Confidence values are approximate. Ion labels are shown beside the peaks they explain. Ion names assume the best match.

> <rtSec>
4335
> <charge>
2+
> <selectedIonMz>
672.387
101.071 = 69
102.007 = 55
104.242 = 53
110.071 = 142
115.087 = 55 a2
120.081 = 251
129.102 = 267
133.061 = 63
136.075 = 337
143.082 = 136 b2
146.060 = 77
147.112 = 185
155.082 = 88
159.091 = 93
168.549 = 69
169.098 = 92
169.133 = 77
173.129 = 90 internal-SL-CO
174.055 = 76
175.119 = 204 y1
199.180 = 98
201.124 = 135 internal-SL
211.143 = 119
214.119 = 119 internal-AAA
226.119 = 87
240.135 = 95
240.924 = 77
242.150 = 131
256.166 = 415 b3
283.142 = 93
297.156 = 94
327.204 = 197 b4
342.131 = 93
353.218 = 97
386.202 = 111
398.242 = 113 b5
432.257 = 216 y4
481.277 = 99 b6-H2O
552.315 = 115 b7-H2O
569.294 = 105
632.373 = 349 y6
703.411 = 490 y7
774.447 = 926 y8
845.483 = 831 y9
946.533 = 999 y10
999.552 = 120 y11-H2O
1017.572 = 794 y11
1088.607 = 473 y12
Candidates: {"AALAATAAASLGSLR": "high"}
Formula: C57H102N18O19
Matched intensity: 68%
Bonds covered: 10 of 14
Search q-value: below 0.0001
Source protein: EF hand domain-containing protein (TGME49_216620, A0A125YJZ8)
Neutral mass: 1342.759 Da
Order not shown by the fragments: S10-L11, G12-L14

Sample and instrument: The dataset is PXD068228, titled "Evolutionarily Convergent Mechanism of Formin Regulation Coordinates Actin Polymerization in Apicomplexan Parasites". Material from Toxoplasma gondii ME49 was analysed. Recorded for this sample: strain: ME49; extract: in-gel tryptic digest. Digestion was done with trypsin. The peptides were measured on Orbitrap Eclipse.